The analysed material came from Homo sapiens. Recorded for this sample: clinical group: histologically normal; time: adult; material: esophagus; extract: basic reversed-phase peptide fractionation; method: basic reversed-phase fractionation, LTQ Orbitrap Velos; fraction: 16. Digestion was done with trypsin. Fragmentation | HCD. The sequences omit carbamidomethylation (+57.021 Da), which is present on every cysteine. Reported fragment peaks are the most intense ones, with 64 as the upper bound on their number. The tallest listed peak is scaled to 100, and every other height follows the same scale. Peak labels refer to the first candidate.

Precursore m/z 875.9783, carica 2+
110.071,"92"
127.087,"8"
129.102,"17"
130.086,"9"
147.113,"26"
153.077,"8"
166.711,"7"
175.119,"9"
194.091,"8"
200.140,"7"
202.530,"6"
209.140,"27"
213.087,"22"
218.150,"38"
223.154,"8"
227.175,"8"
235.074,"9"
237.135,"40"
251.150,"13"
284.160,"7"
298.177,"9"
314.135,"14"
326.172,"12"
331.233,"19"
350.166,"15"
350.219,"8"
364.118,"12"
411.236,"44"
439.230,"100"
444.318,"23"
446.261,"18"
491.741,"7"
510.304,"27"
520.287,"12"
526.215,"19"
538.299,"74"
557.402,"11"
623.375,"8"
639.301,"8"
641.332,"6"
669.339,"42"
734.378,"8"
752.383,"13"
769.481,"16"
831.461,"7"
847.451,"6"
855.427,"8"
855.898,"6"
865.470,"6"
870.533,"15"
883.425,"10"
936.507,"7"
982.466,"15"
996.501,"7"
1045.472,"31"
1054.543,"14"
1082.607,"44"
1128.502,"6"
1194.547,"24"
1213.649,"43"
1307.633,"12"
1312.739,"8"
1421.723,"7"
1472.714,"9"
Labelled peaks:
m/z 110.071: imm(H)
m/z 129.102: y(1)-18
m/z 130.086: y(1)-17
m/z 147.113: y(1)
m/z 200.140: y(2)-18
m/z 209.140: internal-HV-28
m/z 213.087: internal-PD
m/z 218.150: y(2)
m/z 223.154: internal-IH-28
m/z 227.175: internal-IL
m/z 237.135: internal-HV
m/z 251.150: internal-IH
m/z 284.160: b(3)-18
m/z 314.135: internal-PDT
m/z 326.172: internal-PDI
m/z 331.233: y(3)
m/z 350.219: internal-IHV
m/z 411.236: a(4)
m/z 439.230: b(4)
m/z 444.318: y(4)
m/z 491.741: b(9)^2+
m/z 510.304: a(5)
m/z 520.287: b(5)-18
m/z 526.215: internal-PDTPD
m/z 538.299: b(5)
m/z 557.402: y(5)
m/z 623.375: internal-PDILLA
m/z 639.301: internal-PDTPDI
m/z 669.339: b(6)
m/z 769.481: y(7)
m/z 870.533: y(8)
m/z 982.466: b(9)
m/z 1082.607: y(10)
m/z 1194.547: b(11)
m/z 1213.649: y(11)
m/z 1307.633: b(12)
Candidates:
1. TSIHVMPDTPDILLAK | 99%
Mods: none; Molecular formula: C78H131N19O24S; Theoretical neutral mass: 1749.9335 Da; Precursor error: +4.9 ppm; Share of listed intensity explained: 77%; Cleavages seen: 10 of 15; Measured neutral mass: 1749.942 Da